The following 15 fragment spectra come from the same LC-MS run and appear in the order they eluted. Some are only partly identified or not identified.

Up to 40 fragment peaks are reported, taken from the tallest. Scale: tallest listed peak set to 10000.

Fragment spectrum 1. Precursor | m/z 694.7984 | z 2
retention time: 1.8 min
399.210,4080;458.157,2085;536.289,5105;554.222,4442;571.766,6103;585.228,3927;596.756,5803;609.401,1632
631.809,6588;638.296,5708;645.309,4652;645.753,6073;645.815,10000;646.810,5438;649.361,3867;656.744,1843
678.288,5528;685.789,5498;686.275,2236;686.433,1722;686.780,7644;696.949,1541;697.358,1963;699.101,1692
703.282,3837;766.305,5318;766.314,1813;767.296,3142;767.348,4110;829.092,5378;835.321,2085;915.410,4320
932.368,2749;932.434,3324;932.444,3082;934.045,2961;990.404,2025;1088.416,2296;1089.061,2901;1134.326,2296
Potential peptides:
1. Y(ph)GRPPDSHHSR	strong, 85%
2. another sequence or form	very weak, 15%
Peak annotations: y3 at 399.210, b4 at 554.222, precursor-H3PO4²⁺ at 645.815, precursor-H2O²⁺ at 685.789, precursor-NH3²⁺ at 686.275, b6 at 766.305, b7-H2O at 835.321, y8-NH3 at 915.410, y8 at 932.434

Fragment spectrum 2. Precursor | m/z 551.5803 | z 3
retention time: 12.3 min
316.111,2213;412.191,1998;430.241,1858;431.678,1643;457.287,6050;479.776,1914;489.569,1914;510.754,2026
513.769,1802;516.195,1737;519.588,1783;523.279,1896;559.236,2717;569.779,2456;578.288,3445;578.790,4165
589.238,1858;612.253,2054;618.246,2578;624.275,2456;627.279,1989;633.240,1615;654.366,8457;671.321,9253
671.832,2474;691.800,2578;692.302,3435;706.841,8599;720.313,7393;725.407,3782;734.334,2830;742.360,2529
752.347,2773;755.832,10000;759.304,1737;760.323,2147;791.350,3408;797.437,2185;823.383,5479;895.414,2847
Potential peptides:
1. AAAGEEETAAAGS(ph)PGRK	very strong, 99%
Peak annotations: int. GEE at 316.111, y8²⁺ at 412.191, y4 at 457.287, y11-H3PO4²⁺ at 513.769, y12-H3PO4²⁺ at 578.288, y12-H3PO4²⁺ iso1 at 578.790, y5 at 624.275, y12²⁺ at 627.279, y7-H3PO4 at 654.366, y14-H3PO4²⁺ at 671.321, y13²⁺ at 691.800, y13²⁺ iso1 at 692.302, y15-H3PO4²⁺ at 706.841, y14²⁺ at 720.313, y8-H3PO4 at 725.407, y7-H2O at 734.334, y16-H3PO4²⁺ at 742.360, y7 at 752.347, y15²⁺ at 755.832, b8 at 759.304, y16²⁺ at 791.350, y8 at 823.383

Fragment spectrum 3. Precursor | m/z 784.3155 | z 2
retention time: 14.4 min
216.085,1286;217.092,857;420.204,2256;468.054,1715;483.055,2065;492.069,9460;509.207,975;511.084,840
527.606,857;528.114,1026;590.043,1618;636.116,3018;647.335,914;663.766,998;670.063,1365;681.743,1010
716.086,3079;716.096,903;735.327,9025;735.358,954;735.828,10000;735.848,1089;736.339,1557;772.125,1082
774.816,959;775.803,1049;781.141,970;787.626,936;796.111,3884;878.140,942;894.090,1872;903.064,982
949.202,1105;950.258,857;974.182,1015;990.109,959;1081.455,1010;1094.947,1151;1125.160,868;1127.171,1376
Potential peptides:
1. RYS(ph)GSDSDSISEGK	very weak, 30%
2. RYSGS(ph)DSDSISEGK	very weak, 15%
3. RYSGSDS(ph)DSISEGK	very weak, 10%
4. another sequence or form	weak, 45%
The peaks do not settle the modification site.
Peak annotations for the first candidate: y4 at 420.204, precursor-H3PO4²⁺ at 735.327, y7 at 735.358, precursor-H3PO4²⁺ iso1 at 735.828, precursor-NH3²⁺ at 775.803, y11 at 1081.455

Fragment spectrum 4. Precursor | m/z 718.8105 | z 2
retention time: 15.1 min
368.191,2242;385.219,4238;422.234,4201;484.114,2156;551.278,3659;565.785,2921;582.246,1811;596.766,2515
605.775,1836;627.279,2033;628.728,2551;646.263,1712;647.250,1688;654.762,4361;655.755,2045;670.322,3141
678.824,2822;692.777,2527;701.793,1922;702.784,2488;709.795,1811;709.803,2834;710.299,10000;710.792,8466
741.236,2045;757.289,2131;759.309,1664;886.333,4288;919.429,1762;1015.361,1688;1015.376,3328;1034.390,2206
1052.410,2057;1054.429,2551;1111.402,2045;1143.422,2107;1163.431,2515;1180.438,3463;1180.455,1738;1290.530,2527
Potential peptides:
1. KQQEY(ph)EEQFK	very strong, 99%
Peak annotations: b3-NH3 at 368.191, b3 at 385.219, y3 at 422.234, y4 at 551.278, y9²⁺ at 654.762, precursor-H2O²⁺ at 709.803, precursor-NH3²⁺ at 710.299, b5 at 757.289, b6 at 886.333, b7 at 1015.376, y7-H2O at 1034.390, y7 at 1052.410, b8 at 1143.422, y8-NH3 at 1163.431, y8 at 1180.455

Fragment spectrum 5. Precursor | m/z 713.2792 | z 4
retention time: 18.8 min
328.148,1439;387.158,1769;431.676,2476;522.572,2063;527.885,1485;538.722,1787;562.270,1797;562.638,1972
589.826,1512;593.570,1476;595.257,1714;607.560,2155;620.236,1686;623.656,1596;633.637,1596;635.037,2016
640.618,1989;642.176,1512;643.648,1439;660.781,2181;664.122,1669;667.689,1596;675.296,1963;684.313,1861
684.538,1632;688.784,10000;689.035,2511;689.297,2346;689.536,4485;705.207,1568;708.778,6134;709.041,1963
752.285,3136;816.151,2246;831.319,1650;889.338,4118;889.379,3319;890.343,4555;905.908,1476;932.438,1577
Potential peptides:
1. DRDYSDHPSGGSYRDSYESY(ph)GNSR	very weak, 20%
2. DRDYSDHPSGGSYRDSY(ph)ESYGNSR	very weak, 20%
3. DRDYSDHPSGGSY(ph)RDSYESYGNSR	very weak, 5%
4. DRDYSDHPSGGSYRDSYESYGNS(ph)R	very weak, 5%
5. another sequence or form	weak, 50%
The peaks do not settle the modification site.
Peak annotations for the first candidate: b3 at 387.158, b5-NH3 at 620.236, precursor-H3PO4⁴⁺ at 688.784, precursor-H3PO4⁴⁺ iso1 at 689.035, precursor-H2O⁴⁺ at 708.778, b6 at 752.285, b7 at 889.338, b16-H2O²⁺ at 889.379, b7 iso1 at 890.343

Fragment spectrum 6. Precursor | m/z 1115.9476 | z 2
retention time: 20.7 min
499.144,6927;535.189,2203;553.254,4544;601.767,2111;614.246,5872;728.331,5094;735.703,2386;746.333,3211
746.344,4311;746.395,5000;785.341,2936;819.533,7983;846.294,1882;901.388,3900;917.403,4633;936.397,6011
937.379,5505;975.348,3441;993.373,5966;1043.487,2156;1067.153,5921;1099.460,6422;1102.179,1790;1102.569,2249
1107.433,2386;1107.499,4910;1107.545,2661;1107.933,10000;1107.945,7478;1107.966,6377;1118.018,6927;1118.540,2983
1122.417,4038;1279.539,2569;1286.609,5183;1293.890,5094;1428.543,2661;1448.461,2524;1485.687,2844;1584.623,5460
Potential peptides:
1. EVMESAVGNSSGSGQNEES(ph)PR	moderate, 80%
2. EVMESAVGNSSGS(ph)GQNEESPR	very weak, 5%
The peaks do not settle the modification site.
Peak annotations for the first candidate: y11²⁺ at 614.246, b7-H2O at 728.331, b7 at 746.344, b8-H2O at 785.341, b9 at 917.403, y19-NH3²⁺ at 993.373, precursor-NH3²⁺ at 1107.433, y10-H2O at 1122.417, y13 at 1428.543, y15 at 1584.623

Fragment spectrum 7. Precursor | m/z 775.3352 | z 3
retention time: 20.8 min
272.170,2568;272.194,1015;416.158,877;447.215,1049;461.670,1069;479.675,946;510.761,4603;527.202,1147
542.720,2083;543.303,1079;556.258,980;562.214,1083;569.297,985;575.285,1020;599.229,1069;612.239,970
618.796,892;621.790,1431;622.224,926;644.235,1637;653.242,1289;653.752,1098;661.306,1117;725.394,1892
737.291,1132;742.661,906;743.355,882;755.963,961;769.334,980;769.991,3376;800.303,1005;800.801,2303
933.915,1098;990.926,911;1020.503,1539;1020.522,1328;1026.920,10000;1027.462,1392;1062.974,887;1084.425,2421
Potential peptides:
1. VRKPEDPEEC(cam)PEEVY(ph)DPR	weak, 60%
2. another sequence or form	weak, 40%
Peak annotations: y2 at 272.170, y8²⁺ at 542.720, b6 at 725.394, precursor-H2O³⁺ at 769.334, y12²⁺ at 800.303, b16²⁺ at 1026.920, y8 at 1084.425

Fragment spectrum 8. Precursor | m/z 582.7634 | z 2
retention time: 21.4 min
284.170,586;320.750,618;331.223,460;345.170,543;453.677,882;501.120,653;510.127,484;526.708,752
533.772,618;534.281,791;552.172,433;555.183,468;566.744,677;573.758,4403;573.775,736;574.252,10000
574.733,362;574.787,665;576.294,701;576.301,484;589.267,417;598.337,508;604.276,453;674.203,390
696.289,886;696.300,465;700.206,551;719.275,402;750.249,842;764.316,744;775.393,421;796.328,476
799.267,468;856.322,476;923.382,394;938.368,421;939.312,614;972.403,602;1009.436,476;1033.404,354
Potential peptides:
1. QLSY(ph)FDRR	moderate, 80%
2. another sequence or form	very weak, 20%
Peak annotations: y2 at 331.223, y6-NH3²⁺ at 453.677, precursor-H3PO4²⁺ at 533.772, b4-NH3 at 555.183, precursor-H2O²⁺ at 573.758, precursor-NH3²⁺ at 574.252, y4-NH3 at 576.294, b5 at 719.275, y6 at 923.382, b7-H2O at 972.403

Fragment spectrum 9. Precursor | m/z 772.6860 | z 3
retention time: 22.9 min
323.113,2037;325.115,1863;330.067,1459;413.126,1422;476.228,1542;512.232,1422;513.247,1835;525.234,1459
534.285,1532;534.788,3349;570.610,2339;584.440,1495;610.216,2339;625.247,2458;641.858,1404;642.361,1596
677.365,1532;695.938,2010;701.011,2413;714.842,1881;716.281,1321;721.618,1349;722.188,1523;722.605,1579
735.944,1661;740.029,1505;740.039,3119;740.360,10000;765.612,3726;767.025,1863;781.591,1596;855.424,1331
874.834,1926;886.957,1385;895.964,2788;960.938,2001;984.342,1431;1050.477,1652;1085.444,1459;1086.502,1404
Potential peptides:
1. SESGS(ph)PSAGGHSKPPHS(ph)PLVLK	very weak, 25%
2. SESGSPSAGGHS(ph)KPPHS(ph)PLVLK	very weak, 10%
3. S(ph)ESGSPSAGGHSKPPHS(ph)PLVLK	very weak, 10%
4. SESGSPS(ph)AGGHSKPPHS(ph)PLVLK	very weak, 5%
5. another sequence or form	weak, 50%
The peaks do not settle the modification site.
Peak annotations for the first candidate: y9²⁺ at 534.285, b13²⁺ at 625.247, y11²⁺ at 641.858, y11²⁺ iso1 at 642.361, precursor-H3PO4³⁺ at 740.029, precursor-NH3³⁺ at 767.025, y20²⁺ at 1050.477

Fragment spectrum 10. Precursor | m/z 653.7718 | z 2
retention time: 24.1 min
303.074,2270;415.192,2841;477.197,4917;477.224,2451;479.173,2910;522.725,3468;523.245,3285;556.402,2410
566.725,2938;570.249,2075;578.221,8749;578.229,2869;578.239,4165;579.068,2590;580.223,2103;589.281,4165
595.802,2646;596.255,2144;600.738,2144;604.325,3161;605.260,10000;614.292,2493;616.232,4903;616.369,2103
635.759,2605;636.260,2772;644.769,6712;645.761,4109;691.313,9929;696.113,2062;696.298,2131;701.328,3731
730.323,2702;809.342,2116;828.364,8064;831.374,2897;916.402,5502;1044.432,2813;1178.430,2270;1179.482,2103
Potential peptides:
1. DFESHITSY(ph)K	very strong, 99%
Peak annotations: b4 at 479.173, y8²⁺ at 522.725, y4 at 578.221, y9²⁺ at 596.255, b5 at 616.232, precursor-H2O²⁺ at 644.769, y5 at 691.313, y6 at 828.364, y8 at 1044.432

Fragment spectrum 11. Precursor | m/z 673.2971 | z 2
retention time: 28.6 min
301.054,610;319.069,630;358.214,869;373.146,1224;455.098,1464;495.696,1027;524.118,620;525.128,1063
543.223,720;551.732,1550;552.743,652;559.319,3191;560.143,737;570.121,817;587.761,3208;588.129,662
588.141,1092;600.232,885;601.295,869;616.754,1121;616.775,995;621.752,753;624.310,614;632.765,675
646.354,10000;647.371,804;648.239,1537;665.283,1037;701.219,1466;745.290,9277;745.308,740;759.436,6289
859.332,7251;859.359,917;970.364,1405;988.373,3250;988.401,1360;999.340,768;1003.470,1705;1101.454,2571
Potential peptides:
1. LMIENPY(ph)ETR	very strong, 98%
Peak annotations: b3 at 358.214, y5²⁺ at 373.146, b5 at 601.295, y9²⁺ at 616.754, precursor-H3PO4²⁺ at 624.310, y4 at 648.239, y5 at 745.290, y6 at 859.332, y7-H2O at 970.364, y7 at 988.373, y8 at 1101.454

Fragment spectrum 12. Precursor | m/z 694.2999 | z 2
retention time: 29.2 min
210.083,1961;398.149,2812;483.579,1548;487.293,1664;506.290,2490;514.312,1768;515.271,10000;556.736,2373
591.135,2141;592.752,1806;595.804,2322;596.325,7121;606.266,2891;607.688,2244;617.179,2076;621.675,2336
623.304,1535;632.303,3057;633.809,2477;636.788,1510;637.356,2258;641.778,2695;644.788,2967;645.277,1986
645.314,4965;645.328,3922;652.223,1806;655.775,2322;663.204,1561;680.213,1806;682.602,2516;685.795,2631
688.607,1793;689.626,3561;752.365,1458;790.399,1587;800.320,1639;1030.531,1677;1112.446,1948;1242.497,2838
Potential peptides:
1. DY(ph)PHSAFTLEK	very strong, 99%
Peak annotations: y9²⁺ at 515.271, y10²⁺ at 636.788, y5 at 637.356, precursor-H3PO4²⁺ at 645.314, b5 at 680.213, precursor-NH3²⁺ at 685.795, b9 at 1112.446

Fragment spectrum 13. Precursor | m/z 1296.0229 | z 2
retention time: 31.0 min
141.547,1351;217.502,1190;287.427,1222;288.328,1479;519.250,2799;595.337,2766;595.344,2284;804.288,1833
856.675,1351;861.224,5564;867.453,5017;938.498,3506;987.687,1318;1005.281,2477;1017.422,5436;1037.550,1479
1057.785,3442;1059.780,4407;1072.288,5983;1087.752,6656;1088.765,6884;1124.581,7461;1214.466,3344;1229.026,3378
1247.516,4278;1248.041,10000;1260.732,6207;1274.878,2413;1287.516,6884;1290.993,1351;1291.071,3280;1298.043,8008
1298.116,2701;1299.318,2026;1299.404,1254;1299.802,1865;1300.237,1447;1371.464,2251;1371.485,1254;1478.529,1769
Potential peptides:
1. Y(ph)SQGDDDGSSSSGGSSVAGSQSTLFK	moderate, 70%
2. another sequence or form	very weak, 30%
Peak annotations: y5 at 595.344, b7 at 861.224, y8 at 867.453, y9 at 938.498, b9 at 1005.281, y10 at 1037.550, y11 at 1124.581, precursor-NH3²⁺ at 1287.516

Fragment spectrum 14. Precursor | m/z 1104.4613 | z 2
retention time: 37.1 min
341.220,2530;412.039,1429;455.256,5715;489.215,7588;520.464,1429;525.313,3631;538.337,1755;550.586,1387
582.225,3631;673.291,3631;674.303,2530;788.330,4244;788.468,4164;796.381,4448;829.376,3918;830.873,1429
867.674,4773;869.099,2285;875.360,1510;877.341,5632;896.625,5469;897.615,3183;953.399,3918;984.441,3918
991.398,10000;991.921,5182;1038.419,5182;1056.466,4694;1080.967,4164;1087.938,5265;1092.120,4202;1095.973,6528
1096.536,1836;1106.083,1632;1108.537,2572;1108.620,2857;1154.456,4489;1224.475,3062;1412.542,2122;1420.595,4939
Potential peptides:
1. LNINPEDGMADYSDPSY(ph)VK	very strong, 98%
Peak annotations: b3 at 341.220, b4 at 455.256, y3 at 489.215, y5 at 673.291, y6 at 788.330, b7 at 796.381, y7 at 875.360, y15²⁺ at 877.341, b9 at 984.441, y8 at 1038.419, y10 at 1224.475, y12 at 1412.542, b13 at 1420.595

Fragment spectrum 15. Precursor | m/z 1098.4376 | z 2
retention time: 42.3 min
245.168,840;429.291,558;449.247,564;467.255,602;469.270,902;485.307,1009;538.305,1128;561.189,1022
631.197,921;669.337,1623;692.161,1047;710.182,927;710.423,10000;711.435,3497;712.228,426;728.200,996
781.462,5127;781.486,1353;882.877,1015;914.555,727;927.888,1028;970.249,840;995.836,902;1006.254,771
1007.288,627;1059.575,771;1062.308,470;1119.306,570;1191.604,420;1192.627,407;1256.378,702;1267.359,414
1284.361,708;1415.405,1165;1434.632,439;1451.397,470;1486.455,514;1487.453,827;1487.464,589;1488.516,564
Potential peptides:
1. DNDSESDY(ph)MFMAPGAGAIPK	strong, 85%
2. another sequence or form	very weak, 15%
Peak annotations: y5 at 485.307, b5 at 561.189, b6-NH3 at 631.197, y8 at 710.423, y9 at 781.462, y16²⁺ at 882.877, b8 at 1006.254, y11 at 1059.575, b9-H2O at 1119.306, a10 at 1256.378, b10-NH3 at 1267.359, b10 at 1284.361, b11 at 1415.405, b12 at 1486.455, b12 iso1 at 1487.453, b12 iso1 at 1487.464

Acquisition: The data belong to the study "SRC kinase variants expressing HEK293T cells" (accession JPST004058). Sample species: Homo sapiens. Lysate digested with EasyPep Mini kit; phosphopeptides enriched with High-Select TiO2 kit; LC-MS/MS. Recorded for this sample: strain: HEK293T; material: cell lysate; extract: TiO2 phosphopeptide enrichment. Digestion: trypsin.